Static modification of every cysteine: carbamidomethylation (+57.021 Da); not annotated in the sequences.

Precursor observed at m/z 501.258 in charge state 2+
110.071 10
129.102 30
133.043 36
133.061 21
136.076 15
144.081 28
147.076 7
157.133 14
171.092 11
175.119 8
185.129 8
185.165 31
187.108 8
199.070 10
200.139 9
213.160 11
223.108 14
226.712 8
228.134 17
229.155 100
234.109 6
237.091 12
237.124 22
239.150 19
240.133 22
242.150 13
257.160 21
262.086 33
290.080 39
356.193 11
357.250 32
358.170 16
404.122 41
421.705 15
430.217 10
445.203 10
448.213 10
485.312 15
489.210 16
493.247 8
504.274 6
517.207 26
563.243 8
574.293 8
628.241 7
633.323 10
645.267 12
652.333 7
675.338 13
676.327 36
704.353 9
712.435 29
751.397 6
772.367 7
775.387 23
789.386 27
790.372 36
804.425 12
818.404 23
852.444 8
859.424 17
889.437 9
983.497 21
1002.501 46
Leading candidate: CENIQKPL
Certainty: strong
PTMs: only the fixed ones
Elemental formula: C42H72N12O14S
Calculated monoisotopic mass: 1000.5012 Da
Protein: Kinesin-like protein KIF11 (KIF11, P52732)
Protein positions: 740-747
Neutral mass: 1000.501 Da
Residues the ladder does not order: C1-E2, P7-L8
Peak assignments:
229.155: y2
357.250: y3
485.312: y4
712.435: y6
290.080: b2
404.122: b3
517.207: b4
645.267: b5
628.241: b5-NH3
133.043: a1
262.086: a2
489.210: a4
356.193: internal-NIQ

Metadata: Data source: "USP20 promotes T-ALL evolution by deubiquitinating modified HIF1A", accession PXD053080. The origin of the sample is Homo sapiens. Experimental condition: material: cell lysate immunoprecipitate; genotype: USP20-Flag overexpression; treatment: anti-Flag (USP20-Flag) pull-down. Enzymatic digestion was performed using trypsin. Data acquired on Orbitrap Exploris 480. Multiply charged fragments may be listed at their singly charged m/z, since the data were charge-deconvoluted.